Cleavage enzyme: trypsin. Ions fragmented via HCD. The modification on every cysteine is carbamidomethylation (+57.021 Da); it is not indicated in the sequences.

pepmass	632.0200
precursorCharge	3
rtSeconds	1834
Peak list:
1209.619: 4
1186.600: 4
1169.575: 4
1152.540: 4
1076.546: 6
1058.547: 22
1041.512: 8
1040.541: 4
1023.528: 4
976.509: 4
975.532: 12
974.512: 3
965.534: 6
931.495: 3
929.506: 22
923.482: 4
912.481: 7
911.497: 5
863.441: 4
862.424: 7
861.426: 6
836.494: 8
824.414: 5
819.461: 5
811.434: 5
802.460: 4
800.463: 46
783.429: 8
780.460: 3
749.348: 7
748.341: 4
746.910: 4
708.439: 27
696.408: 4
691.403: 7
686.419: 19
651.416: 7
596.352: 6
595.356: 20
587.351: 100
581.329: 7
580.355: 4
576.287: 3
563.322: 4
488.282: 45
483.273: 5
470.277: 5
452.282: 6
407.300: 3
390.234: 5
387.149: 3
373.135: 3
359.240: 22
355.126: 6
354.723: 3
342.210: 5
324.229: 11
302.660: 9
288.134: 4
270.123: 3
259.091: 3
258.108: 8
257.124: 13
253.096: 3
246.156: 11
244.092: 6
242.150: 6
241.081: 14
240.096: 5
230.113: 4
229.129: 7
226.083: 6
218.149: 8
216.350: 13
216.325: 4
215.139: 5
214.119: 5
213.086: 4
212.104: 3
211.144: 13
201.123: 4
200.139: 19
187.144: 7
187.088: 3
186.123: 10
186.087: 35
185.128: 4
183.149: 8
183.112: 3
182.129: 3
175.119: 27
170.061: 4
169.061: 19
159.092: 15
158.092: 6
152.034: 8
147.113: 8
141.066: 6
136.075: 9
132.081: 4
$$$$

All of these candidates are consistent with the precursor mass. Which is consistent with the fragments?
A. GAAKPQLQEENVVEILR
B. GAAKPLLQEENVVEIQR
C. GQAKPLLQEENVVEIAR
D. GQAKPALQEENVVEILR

C, peptide GQAKPLLQEENVVEIAR. The b and y ion matches total 2 for A, 2 for B, 19 for C and 5 for D.

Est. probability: 99%
Ions assigned: 158.092 = a2, 169.061 = b2-NH3, 175.119 = y1, 183.149 = PL-CO internal, 185.128 = IA internal, 186.087 = b2, 186.123 = NV-CO internal, 200.139 = AK internal, 211.144 = PL internal, 214.119 = NV internal, 226.083 = EN-H2O internal, 229.129 = a3, 230.113 = QE-CO internal, 240.096 = b3-NH3, 241.081 = EE-H2O internal, 242.150 = LQ internal, 244.092 = EN internal, 246.156 = y2, 257.124 = b3, 258.108 = QE internal, 259.091 = EE internal, 324.229 = PLL internal, 342.210 = y3-NH3, 354.723 = b7^2, 355.126 = EEN-H2O internal, 359.240 = y3, 373.135 = EEN internal, 387.149 = QEE internal, 483.273 = b9^2, 488.282 = y4, 581.329 = PLLQE internal, 587.351 = y5, 595.356 = b6, 686.419 = y6, 708.439 = b7, 746.910 = y13-NH3^2, 783.429 = y7-NH3, 800.463 = y7, 819.461 = y14^2, 836.494 = b8, 911.497 = y8-H2O, 912.481 = y8-NH3, 929.506 = y8, 965.534 = b9, 1040.541 = y9-H2O, 1041.512 = y9-NH3, 1058.547 = y9, 1169.575 = y10-NH3, 1186.600 = y10
Likely also present: WTLLNDETAAK, 2+, precursor 631.32. Ions: 147.113 = y1, 218.149 = y2, 288.134 = b2, 390.234 = y4, 748.341 = y7, 861.426 = y8, 974.512 = y9